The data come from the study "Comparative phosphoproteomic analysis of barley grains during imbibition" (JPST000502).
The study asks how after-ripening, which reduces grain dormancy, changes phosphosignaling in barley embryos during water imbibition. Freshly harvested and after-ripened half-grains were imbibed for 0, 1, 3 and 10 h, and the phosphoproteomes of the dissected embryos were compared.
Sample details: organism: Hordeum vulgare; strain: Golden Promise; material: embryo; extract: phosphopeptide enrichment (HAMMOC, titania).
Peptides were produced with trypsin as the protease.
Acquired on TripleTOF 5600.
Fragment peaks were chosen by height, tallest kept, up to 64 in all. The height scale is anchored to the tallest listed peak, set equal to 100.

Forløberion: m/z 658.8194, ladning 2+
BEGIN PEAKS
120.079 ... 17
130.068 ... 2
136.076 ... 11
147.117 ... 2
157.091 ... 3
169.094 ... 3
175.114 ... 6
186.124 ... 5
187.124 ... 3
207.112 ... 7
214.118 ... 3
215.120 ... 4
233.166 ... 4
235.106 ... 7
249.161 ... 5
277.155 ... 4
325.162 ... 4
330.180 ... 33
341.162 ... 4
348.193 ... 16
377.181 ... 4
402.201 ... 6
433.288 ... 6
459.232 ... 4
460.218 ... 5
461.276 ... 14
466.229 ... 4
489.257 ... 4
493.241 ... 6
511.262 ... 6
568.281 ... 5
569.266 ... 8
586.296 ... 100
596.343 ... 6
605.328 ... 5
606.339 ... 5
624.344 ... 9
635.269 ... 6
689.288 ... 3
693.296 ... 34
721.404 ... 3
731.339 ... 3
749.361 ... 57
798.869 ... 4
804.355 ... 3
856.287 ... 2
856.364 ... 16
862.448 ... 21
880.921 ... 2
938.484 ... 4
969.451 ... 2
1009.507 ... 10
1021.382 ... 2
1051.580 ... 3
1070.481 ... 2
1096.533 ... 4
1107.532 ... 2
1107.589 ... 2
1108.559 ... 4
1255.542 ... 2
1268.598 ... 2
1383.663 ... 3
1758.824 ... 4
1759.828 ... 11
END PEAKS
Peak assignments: 120.079 [Imm-F]; 136.076 [Imm-Y]; 330.180 [b3-H2O]; 348.193 [b3]; 461.276 [b4]; 596.343 [a5]; 606.339 [b5-H2O]; 624.344 [b5]; 693.296 [y6]; 856.364 [y7]; 969.451 [y8]
Proposed peptide: LSFLYP(+15.99)SC(+57.02)TGR
ID confidence: 0.35